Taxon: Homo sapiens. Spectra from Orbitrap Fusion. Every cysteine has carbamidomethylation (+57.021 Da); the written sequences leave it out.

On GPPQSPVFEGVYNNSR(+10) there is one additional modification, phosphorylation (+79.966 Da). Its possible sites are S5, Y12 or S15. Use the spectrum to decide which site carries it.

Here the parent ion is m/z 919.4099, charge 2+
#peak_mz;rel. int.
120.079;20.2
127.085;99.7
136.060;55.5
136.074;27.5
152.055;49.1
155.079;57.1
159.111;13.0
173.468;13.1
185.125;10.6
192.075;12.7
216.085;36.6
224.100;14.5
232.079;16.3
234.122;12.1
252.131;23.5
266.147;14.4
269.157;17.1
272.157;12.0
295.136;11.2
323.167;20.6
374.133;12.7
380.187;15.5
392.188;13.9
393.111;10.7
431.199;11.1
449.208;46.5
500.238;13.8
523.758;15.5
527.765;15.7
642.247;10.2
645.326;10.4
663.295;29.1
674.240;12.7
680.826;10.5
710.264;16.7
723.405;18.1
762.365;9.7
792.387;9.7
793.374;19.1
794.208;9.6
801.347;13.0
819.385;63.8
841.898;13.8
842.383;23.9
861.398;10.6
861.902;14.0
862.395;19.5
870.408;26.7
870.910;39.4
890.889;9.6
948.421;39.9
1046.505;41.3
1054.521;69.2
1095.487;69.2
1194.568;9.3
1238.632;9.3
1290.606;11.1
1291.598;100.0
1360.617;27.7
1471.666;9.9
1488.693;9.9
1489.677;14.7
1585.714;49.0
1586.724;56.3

The peptide is GPPQS(ph)PVFEGVYNNSR(+10), with the modification on S5. The observation of y7 at 819.385, y9 at 1095.487 and y11 at 1291.598 is consistent with S5 and inconsistent with Y12. S5 accounts for y7 at 819.385, y9 at 1095.487 and y11 at 1291.598, which S15 cannot do.

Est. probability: 99%
Explained peaks: y1 (185.125), y2 (272.157), y4 (500.238), y5 (663.295), y6 (762.365), y7 (819.385), y8 (948.421), y9 (1095.487), y10 (1194.568), y11 (1291.598), y14 2+ (842.383), y15 2+ (890.889), b2 (155.079), b3 (252.131), b4 (380.187), y12-H3PO4 (1360.617), y12-H3PO4 2+ (680.826), y13-H3PO4 (1488.693), y14-H3PO4 (1585.714), y14-H3PO4 2+ (793.374), y15-H3PO4 2+ (841.898), b3-H2O (234.122), b5-H3PO4 (449.208), b7-H3PO4 (645.326), b8-H3PO4 (792.387), a2 (127.085), p-H3PO4 2+ (870.408), internal PPQ (323.167), internal PQS(ph) (393.111), F immonium (120.079), Y immonium (136.074), p-H3PO4 2+ iso1 (870.910), y13-H3PO4 iso1 (1489.677), y14-H3PO4 iso1 (1586.724)